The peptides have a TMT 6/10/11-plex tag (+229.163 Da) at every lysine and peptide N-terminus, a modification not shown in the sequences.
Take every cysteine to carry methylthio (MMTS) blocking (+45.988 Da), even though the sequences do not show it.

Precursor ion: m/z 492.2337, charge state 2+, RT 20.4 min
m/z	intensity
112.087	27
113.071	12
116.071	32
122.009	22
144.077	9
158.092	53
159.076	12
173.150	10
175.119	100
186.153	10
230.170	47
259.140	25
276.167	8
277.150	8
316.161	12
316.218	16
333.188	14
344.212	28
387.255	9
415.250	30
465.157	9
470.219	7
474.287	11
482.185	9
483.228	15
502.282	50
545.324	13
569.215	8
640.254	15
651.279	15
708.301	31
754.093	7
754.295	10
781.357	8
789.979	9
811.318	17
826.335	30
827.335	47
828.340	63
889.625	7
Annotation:
175.12 → y1 +R
276.17 → y2 +T
333.19 → y3 +G
482.19 → y4 +C
569.22 → y5 +S
640.25 → y6 +A
344.21 → b1 +N
415.25 → b2 +A
502.28 → b3 +S
651.28 → b4 +C
708.30 → b5 +G
158.09 → y1-NH3
259.14 → y2-NH3
316.16 → y3-NH3
465.16 → y4-NH3
316.22 → a1
387.26 → a2
474.29 → a3
483.23 → prec-H2O 2+
159.08 → int. AS
112.09 → imm. R-NH3
230.17 → cleaved tag
Putative IDs: {"NASCGTR": "almost certain, 99%"}
Formula: C34[13C]4H67N12[15N]O13S2
Precursor error: +0.1 ppm
Intensity explained: 63%
Protein match: Uncharacterized protein (SEC61B, A0A5F9D860)
Residues: 36-42
Organism: Oryctolagus cuniculus
Precursor neutral mass: 982.453 Da
Stretches of unproven order: none

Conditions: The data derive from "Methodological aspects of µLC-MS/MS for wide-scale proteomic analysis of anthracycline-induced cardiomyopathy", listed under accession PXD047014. Organism(s): Oryctolagus cuniculus. Experimental condition: strain: New Zealand White; material: left ventricular myocardium; tmt channels: daunorubicin-treated and saline control, 3 animals each. Protease for the digest: trypsin. Tandem mass spectra were obtained on Q Exactive by means of HCD fragmentation.